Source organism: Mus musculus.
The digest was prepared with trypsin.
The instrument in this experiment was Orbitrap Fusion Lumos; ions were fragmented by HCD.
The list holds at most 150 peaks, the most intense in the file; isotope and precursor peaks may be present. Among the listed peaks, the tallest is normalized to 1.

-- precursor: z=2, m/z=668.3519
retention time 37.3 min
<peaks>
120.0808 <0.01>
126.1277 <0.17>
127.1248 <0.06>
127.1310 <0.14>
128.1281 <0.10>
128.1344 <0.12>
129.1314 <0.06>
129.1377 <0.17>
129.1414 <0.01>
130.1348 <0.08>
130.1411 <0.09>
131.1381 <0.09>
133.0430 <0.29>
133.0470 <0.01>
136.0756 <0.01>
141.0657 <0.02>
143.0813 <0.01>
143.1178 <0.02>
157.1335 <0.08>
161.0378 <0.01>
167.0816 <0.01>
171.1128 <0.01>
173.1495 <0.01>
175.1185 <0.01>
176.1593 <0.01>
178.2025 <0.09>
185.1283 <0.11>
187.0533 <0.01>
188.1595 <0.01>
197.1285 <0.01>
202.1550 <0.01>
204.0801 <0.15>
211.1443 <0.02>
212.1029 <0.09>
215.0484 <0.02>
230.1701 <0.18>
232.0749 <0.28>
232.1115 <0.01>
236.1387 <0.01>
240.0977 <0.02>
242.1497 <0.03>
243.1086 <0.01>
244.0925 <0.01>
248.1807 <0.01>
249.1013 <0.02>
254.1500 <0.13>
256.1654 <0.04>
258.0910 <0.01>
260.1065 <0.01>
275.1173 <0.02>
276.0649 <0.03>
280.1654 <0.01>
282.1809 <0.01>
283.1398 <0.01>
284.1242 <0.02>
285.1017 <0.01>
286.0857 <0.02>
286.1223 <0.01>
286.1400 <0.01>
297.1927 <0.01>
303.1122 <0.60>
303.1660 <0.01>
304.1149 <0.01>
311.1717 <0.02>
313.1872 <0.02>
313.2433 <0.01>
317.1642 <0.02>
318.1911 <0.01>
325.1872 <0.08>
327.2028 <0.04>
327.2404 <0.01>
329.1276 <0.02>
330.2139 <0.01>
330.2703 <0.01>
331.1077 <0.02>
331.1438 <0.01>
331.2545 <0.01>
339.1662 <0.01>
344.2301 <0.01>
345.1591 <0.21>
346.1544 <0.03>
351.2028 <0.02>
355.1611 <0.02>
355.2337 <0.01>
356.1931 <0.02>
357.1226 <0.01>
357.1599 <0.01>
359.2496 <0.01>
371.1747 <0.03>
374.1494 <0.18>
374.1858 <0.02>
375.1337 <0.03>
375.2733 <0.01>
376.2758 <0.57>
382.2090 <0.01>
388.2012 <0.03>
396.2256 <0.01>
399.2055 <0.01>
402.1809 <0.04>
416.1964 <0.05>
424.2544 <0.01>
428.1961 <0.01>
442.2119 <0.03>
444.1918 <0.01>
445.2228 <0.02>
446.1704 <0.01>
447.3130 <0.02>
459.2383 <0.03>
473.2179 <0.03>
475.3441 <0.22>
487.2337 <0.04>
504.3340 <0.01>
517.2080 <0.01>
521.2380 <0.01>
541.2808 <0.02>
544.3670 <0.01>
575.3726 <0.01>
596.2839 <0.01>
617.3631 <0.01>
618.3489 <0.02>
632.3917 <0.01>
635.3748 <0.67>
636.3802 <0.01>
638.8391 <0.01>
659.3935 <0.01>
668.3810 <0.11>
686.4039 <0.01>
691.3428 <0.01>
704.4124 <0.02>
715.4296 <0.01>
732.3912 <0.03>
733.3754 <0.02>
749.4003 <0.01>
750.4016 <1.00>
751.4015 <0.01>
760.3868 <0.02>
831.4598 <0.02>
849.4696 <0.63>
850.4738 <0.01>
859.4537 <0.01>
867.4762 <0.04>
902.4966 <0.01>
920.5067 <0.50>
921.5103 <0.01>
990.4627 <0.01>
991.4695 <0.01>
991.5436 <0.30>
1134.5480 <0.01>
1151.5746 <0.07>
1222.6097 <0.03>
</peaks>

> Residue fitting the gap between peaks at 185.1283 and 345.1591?
Between the peaks lies a gap of 160.0308, matching cysteine (C) with carbamidomethylation, for which the residue mass is 160.0306.

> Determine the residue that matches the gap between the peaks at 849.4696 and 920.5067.
Delta = 71.0371; match: alanine (A) (residue mass 71.0371).

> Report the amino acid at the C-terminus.
Lysine, symbol K.

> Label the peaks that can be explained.
126.1277	reporter
127.1248	reporter
127.1310	reporter
128.1281	reporter
128.1344	reporter
129.1314	reporter
129.1377	reporter
129.1414	reporter
130.1348	reporter
130.1411	reporter
131.1381	reporter
133.0430	Imm-C(cam)
143.0813	int. AA
143.1178	int. AV-CO
157.1335	a2
171.1128	int. AV
185.1283	b2
204.0801	int. AC(cam)-CO
230.1701	whole tag
232.0749	int. AC(cam)
232.1115	int. C(cam)V-CO
242.1497	int. AAV
260.1065	int. C(cam)V
276.0649	int. DC(cam)
286.1400	int. AVD
303.1122	int. AC(cam)A
304.1149	int. AC(cam)A isotope
317.1642	a3
345.1591	b3
359.2496	y1-NH3
374.1494	int. AC(cam)AA
375.1337	int. VDC(cam)
376.2758	y1
388.2012	a4
402.1809	int. C(cam)AAV
416.1964	b4
446.1704	int. AVDC(cam)
459.2383	a5
475.3441	y2
487.2337	b5
617.3631	y3-H2O
618.3489	y3-NH3
635.3748	y3
636.3802	y3 isotope
732.3912	y4-H2O
733.3754	y4-NH3
750.4016	y4
751.4015	y4 isotope
831.4598	y5-H2O
849.4696	y5
850.4738	y5 isotope
902.4966	y6-H2O
920.5067	y6
921.5103	y6 isotope
991.5436	y7
1134.5480	y8-NH3
1151.5746	y8
1222.6097	y9

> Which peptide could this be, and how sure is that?
IAC(cam)AAVDC(cam)VK(tmt) (confident, 99%)

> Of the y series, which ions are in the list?
y1, y2, y3, y4, y5, y6, y7, y8 and y9.

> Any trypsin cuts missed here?
No, none.

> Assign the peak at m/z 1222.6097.
Peak at m/z 1222.6097, assigned y9: the last 9 residues (ACAAVDCVK), charge 1+.